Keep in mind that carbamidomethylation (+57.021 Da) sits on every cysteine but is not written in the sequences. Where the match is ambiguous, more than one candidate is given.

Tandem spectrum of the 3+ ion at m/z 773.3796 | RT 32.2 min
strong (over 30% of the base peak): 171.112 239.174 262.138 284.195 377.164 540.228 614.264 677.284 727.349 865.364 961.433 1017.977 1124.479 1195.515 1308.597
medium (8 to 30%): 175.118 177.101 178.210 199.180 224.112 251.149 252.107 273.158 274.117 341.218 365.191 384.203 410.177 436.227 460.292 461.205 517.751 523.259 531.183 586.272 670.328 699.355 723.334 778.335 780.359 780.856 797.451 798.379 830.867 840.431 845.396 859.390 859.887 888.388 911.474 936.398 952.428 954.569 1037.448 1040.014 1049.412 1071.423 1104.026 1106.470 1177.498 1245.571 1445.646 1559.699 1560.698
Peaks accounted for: {"y2 +DK": 262.138, "y3 +D": 377.164, "y4 +Y": 540.228, "y5 +H": 677.284, "y6 +T": 778.335, "y7 +S": 865.364, "y8 +A": 936.398, "y9 +T": 1037.448, "y10 +S": 1124.479, "y11 +A": 1195.515, "y12 +L": 1308.597, "y13 +H": 1445.646, "y13++": 723.334, "y15 +GG": 1559.699, "y15++": 780.359, "y17++ +SA": 859.390, "y19++ +GF": 961.433, "y20++ +L": 1017.977, "b2 +IG": 171.112, "b3 +I": 284.195, "y10-H2O": 1106.470, "y11-H2O": 1177.498, "y19-H2O++": 952.428, "internal HL": 251.149, "internal GGH": 252.107, "internal GILG": 341.218, "internal GGHL": 365.191, "internal HYDD": 531.183, "y15++ iso1": 780.856, "y17++ iso1": 859.887, "y15 iso1": 1560.698}
Candidate peptides:
#1 IGILGFSAGGHLASTASTHYDDK, 0.99
PTMs: none
Precursor error: -7.3 ppm
Backbone bonds with an ion: 17 of 22
Protein's organism: Flavobacterium johnsoniae
Neutral mass: 2317.117 Da
Order not fixed by the main ion series: I1-G2, G5-F6, S7-A8, D22-K23

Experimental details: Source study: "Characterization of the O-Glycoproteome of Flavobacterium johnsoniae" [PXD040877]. Species sampled: Flavobacterium johnsoniae UW101. Sample details: strain: UW101; material: soluble fraction; extract: SDS-PAGE gel bands, trypsin digest. The peptides result from digestion with trypsin. Measured on Orbitrap Fusion Lumos.